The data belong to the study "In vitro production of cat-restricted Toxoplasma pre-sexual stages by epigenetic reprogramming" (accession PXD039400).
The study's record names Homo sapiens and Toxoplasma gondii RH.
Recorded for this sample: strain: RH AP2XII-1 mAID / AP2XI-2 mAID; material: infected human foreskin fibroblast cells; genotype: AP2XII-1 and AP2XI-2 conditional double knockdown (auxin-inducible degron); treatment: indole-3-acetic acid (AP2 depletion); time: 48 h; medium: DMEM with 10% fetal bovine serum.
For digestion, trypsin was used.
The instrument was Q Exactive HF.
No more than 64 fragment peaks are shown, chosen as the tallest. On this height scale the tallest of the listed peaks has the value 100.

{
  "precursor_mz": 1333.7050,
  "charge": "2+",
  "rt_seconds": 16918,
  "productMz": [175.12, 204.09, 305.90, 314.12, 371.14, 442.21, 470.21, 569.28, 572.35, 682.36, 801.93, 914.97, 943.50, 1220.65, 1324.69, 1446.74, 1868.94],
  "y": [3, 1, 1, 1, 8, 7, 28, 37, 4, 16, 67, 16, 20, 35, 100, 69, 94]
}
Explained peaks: 175.12 y1; 572.35 y5; 1446.74 y13; 801.93 y14^2+; 914.97 y16^2+; 943.50 y17^2+; 314.12 b3; 371.14 b4; 470.21 b5; 569.28 b6; 682.36 b7; 1220.65 b12; 1868.94 y17-NH3; 442.21 a5; 1324.69 prec-H2O^2+
Peptide: C[+39.9949]AVGVVLVGPERPGYANVLC[+57.0215]GLVQR, 0.40